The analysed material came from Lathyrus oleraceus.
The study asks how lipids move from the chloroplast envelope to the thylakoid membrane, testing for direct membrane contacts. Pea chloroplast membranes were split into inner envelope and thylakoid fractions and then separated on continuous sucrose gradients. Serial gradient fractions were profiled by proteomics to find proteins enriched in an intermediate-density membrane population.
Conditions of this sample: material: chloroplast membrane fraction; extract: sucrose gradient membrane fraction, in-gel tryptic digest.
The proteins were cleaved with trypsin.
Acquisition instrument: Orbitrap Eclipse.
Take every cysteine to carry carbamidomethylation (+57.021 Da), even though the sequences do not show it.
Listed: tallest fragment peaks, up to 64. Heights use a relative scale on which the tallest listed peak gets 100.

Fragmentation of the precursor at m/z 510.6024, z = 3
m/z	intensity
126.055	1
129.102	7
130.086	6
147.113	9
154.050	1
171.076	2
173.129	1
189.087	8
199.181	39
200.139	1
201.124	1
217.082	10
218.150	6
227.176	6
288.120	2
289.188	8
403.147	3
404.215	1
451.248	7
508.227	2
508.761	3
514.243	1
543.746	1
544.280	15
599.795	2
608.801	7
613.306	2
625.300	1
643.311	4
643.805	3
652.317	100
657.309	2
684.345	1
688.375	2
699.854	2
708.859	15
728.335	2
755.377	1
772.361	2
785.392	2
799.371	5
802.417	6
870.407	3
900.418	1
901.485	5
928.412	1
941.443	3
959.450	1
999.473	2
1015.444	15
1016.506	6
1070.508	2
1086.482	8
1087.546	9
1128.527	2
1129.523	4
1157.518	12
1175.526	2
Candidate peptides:
#1 LISEADVNRQDAAK, probability 99%
PTMs: none
Theoretical neutral mass: 1528.7845 Da
Matched intensity: 78%
Bonds covered: 12 of 13
Measured neutral mass: 1528.785 Da
Peak identities:
mz,ion
129.102,y1-18
130.086,y1-17
147.113,y1
189.087,SE-28 internal
199.181,a2
200.139,y2-18
201.124,y2-17
217.082,SE internal
218.150,y2
227.176,b2
288.120,SEA internal
289.188,y3
403.147,SEAD internal
404.215,y4
451.248,y8^2
508.761,y9^2
544.280,y10^2
599.795,y11-18^2
608.801,y11^2
643.311,y12-18^2
643.805,y12-17^2
652.317,y12^2
688.375,y6
699.854,y13-18^2
708.859,y13^2
785.392,y7-17
802.417,y7
901.485,y8
1016.506,y9
1087.546,y10